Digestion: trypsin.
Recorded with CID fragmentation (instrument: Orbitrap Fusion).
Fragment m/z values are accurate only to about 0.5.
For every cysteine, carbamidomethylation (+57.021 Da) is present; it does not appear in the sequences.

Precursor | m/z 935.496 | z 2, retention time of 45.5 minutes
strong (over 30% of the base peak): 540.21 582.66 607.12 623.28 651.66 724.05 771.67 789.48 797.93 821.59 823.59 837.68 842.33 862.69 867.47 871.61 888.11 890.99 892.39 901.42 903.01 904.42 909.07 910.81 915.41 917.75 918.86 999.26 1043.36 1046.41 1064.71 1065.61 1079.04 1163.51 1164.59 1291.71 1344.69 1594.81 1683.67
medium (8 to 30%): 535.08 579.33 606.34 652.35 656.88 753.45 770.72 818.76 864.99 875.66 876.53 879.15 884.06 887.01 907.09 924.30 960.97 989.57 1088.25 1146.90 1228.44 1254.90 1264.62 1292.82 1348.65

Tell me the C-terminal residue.
K = lysine.

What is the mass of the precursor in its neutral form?
Result 1868.977 Da; calc: (m/z − 1.00728) × 2.

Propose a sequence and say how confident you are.
SYNDVKVGDKIEVFEK
P(correct): 99%

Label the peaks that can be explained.
* 892.39 = y7
* 1064.71 = y9
* 1163.51 = y10
* 582.66 = y10(2+)
* 1291.71 = y11
* 753.45 = y13(2+)
* 579.33 = b5
* 1348.65 = b12
* 1594.81 = b14
* 989.57 = y8-H2O
* 1164.59 = y10 M+1
* 1292.82 = y11 M+1

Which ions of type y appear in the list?
y7, y9, y10, y11 and y13.